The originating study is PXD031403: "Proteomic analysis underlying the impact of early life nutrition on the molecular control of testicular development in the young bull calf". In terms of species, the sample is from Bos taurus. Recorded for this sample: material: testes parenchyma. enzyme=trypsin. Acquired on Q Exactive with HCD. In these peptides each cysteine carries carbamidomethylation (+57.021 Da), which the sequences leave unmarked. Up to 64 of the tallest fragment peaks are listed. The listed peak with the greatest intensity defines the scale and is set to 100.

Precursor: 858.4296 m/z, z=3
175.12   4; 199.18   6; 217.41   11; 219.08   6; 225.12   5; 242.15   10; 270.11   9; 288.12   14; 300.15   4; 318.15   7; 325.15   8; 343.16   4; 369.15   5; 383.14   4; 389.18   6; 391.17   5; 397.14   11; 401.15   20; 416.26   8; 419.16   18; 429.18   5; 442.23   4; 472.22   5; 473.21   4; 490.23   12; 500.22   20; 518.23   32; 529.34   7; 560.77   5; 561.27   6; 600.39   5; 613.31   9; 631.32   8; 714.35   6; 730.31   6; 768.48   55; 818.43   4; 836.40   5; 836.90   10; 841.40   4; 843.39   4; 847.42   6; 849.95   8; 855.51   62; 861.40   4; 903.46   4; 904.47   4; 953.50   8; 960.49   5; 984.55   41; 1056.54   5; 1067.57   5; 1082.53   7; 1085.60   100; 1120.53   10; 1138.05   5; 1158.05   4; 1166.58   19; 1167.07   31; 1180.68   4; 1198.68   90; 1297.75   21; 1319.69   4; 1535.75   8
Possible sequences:
1) LQGPEENAAKPEQVESQTLAMFR	90%
Mods: none | Bonds covered: 8 of 22 | Taxon: Bos taurus | Stretches of unproven order: L1-Q2, P4-E6, A8-K10, P11-V14, S16-F22
Identified fragments: y1+ at 175.12; y8+ at 953.50; y9+ at 1082.53; y13+ at 1535.75; y16++ at 903.46; y17++ at 960.49; y20++ at 1138.05; y21++ at 1166.58; b2+ at 242.15; y21-NH3++ at 1158.05; b2-NH3+ at 225.12
Looks chimeric with: EASMVITESPAALQLR, 2+, precursor 858.45. Ions: b3+ at 288.12; y3+ at 416.26; b4+ at 419.16; b5+ at 518.23; y4+ at 529.34; y5+ at 600.39; y7+ at 768.48; y8+ at 855.51; b8+ at 861.40; y9+ at 984.55; y10+ at 1085.60; y11+ at 1198.68; y12+ at 1297.75